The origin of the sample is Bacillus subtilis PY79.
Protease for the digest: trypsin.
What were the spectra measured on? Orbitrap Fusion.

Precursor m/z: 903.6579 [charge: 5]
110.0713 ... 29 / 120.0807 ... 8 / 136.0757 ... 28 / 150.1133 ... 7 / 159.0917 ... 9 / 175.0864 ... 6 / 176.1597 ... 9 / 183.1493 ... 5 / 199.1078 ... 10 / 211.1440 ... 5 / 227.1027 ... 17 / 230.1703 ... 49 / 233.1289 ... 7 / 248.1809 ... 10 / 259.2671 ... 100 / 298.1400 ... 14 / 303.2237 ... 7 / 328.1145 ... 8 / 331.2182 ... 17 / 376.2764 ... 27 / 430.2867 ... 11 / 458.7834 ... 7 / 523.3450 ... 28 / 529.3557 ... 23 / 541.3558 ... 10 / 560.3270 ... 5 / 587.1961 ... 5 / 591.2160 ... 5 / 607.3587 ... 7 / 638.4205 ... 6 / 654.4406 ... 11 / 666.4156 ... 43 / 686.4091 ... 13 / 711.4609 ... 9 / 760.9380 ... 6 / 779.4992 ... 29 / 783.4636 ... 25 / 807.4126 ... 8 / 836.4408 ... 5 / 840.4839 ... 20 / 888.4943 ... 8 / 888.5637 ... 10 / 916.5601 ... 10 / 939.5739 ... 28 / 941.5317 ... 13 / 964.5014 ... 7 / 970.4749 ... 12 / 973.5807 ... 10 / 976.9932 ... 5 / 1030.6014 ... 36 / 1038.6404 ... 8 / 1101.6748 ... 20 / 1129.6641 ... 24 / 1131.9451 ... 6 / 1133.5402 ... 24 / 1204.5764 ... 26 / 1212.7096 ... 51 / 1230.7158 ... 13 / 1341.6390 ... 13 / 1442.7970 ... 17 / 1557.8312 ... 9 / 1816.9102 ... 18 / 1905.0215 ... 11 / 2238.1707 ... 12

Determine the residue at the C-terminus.
K = lysine.

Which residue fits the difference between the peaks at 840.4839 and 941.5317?
Between the peaks lies a gap of 101.0478, matching threonine (T), for which the residue mass is 101.0477.

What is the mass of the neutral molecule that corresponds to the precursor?
Mass (neutral) 4513.253 Da, computed as (m/z − 1.00728) × 5.

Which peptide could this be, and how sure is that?
[TMT6plex]-TVVHLHGGVTPDDSDGYPEAWFSK[TMT6plex]DFEQTGPYFK[TMT6plex]
Assignment confidence: 99%

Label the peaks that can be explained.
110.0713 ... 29 imm(H) / 120.0807 ... 8 imm(F) / 136.0757 ... 28 imm(Y) / 150.1133 ... 7 none / 159.0917 ... 9 imm(W) / 175.0864 ... 6 none / 176.1597 ... 9 none / 183.1493 ... 5 none / 199.1078 ... 10 int TP / 211.1440 ... 5 none / 227.1027 ... 17 int PE / 230.1703 ... 49 whole tag / 233.1289 ... 7 none / 248.1809 ... 10 none / 259.2671 ... 100 none / 298.1400 ... 14 int PEA / 303.2237 ... 7 a1 / 328.1145 ... 8 int PDD / 331.2182 ... 17 b1 / 376.2764 ... 27 y1 / 430.2867 ... 11 b2 / 458.7834 ... 7 b6++ / 523.3450 ... 28 y2 / 529.3557 ... 23 b3 / 541.3558 ... 10 none / 560.3270 ... 5 int SK[TMT6plex]D / 587.1961 ... 5 int PDDSDG / 591.2160 ... 5 none / 607.3587 ... 7 none / 638.4205 ... 6 a4 / 654.4406 ... 11 none / 666.4156 ... 43 b4 / 686.4091 ... 13 y3 / 711.4609 ... 9 none / 760.9380 ... 6 none / 779.4992 ... 29 b5 / 783.4636 ... 25 y4 / 807.4126 ... 8 none / 836.4408 ... 5 none / 840.4839 ... 20 y5 / 888.4943 ... 8 none / 888.5637 ... 10 a6 / 916.5601 ... 10 b6 / 939.5739 ... 28 none / 941.5317 ... 13 y6 / 964.5014 ... 7 none / 970.4749 ... 12 none / 973.5807 ... 10 b7 / 976.9932 ... 5 none / 1030.6014 ... 36 b8 / 1038.6404 ... 8 none / 1101.6748 ... 20 a9 / 1129.6641 ... 24 b9 / 1131.9451 ... 6 none / 1133.5402 ... 24 none / 1204.5764 ... 26 none / 1212.7096 ... 51 b10-H2O / 1230.7158 ... 13 b10 / 1341.6390 ... 13 none / 1442.7970 ... 17 b12 / 1557.8312 ... 9 b13 / 1816.9102 ... 18 b16 / 1905.0215 ... 11 y12 / 2238.1707 ... 12 y14

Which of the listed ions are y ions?
y1, y2, y3, y4, y5, y6, y12 and y14.